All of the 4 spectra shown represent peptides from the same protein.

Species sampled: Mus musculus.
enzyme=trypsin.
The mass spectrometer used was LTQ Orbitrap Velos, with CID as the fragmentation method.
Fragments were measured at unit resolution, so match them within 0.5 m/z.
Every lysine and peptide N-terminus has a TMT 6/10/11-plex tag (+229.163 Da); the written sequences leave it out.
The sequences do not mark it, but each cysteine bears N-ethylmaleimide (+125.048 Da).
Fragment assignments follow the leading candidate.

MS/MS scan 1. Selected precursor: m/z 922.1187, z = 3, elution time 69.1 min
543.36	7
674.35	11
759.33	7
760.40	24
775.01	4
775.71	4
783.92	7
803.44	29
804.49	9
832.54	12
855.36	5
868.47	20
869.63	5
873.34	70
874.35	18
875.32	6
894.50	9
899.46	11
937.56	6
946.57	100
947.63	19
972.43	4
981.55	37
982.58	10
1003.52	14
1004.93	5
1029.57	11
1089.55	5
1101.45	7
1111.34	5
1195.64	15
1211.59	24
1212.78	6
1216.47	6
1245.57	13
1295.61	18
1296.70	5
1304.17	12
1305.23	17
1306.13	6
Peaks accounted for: y7 759.33, y8 +N 873.34, y10 +ID 1101.45, y11 +D 1216.47, y13^2+ +FR 760.40, y15^2+ +SE 868.47, y17^2+ +PE 981.55, y19^2+ +ME 1111.34, y21^2+ +SL 1211.59, b3 +LSL 543.36, b4 +M 674.35, b5 +E 803.44, b7 +PE 1029.57, b9 +SE 1245.57, b11^2+ +FR 775.01, b12^2+ +D 832.54, b14^2+ +ID 946.57, b15^2+ +N 1003.52, b19^2+ 1195.64, b21^2+ +AE 1295.61, y8-18 855.36, y17-18^2+ 972.43, b14-18^2+ 937.56, b5 isotope 804.49, y8 isotope 874.35
Plausible peptides: {"LSLMEPESEFRDIDNPSAEAER": "99%"}

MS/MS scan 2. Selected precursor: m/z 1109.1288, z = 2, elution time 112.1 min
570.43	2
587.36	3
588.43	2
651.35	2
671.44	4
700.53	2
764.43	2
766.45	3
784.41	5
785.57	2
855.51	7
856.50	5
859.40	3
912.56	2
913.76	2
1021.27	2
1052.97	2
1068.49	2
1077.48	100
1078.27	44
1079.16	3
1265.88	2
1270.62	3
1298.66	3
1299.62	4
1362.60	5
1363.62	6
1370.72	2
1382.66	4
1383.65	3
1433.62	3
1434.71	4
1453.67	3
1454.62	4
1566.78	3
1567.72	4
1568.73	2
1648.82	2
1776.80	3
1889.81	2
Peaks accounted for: y4 651.35, y5 +L 764.43, y8 +ELA 1077.48, y10 +GC 1362.60, y11 +A 1433.62, b4 570.43, b5 +T 671.44, b6 +L 784.41, b7 +A 855.51, b8 +G 912.56, b11 +CEL 1382.66, b12 +A 1453.67, b13 +L 1566.78, b6-18 766.45, b6 isotope 785.57, b7 isotope 856.50, b11 isotope 1383.65, y11 isotope 1434.71
Plausible peptides: {"VLGATLAGCELALGM[+15.9949]AK": "99%"}

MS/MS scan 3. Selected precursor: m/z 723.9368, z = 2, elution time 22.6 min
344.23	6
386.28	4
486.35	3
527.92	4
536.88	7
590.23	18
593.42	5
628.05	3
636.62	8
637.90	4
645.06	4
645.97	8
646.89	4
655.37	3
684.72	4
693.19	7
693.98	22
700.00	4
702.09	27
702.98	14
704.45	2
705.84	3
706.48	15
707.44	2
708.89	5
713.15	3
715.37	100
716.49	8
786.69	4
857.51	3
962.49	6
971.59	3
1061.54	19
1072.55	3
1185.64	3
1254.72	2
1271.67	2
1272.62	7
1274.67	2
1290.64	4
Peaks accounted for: y5 590.23, y9 962.49, y10 +V 1061.54, b1 +R 386.28, b7 971.59, b8 +T 1072.55, b9 +L 1185.64, b10 +S 1272.62, b4-18 655.37, b10-18 1254.72, precursor-18^2+ 715.37
Plausible peptides: {"RVSTLANTLSR": "99%"}

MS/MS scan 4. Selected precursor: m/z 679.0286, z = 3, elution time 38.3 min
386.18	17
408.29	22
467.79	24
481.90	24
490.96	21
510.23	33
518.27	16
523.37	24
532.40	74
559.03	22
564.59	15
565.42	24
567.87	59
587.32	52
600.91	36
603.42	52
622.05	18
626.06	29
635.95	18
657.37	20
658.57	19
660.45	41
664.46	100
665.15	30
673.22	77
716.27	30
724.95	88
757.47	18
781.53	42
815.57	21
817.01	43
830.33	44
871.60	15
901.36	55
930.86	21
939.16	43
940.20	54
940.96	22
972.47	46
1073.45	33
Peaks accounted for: y4 587.32, y5 +E 716.27, y6 +N 830.33, y7 +A 901.36, y8 +A 972.47, y9 +T 1073.45, b1 +R 386.18, b5 815.57, b5^2+ 408.29, b6^2+ +F 481.90, b7^2+ +T 532.40, b8^2+ +A 567.87, b9^2+ +A 603.42, b10^2+ +N 660.45, b11^2+ +E 724.95, b12^2+ +L 781.53, b13^2+ +A 817.01, b14^2+ +C 930.86, b7-18^2+ 523.37, precursor-18^3+ 673.22
Plausible peptides: {"RLSTQFTAANELACR": "99%"}

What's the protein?
Perilipin-1 (Plin1, Q8CGN5).

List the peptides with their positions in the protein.
RLSTQFTAANELACR (79-93), VLGATLAGCELALGMAK (142-158), RVSTLANTLSR (220-230), LSLMEPESEFRDIDNPSAEAER (409-430).

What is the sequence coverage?
13%, that is 65 of 517 residues.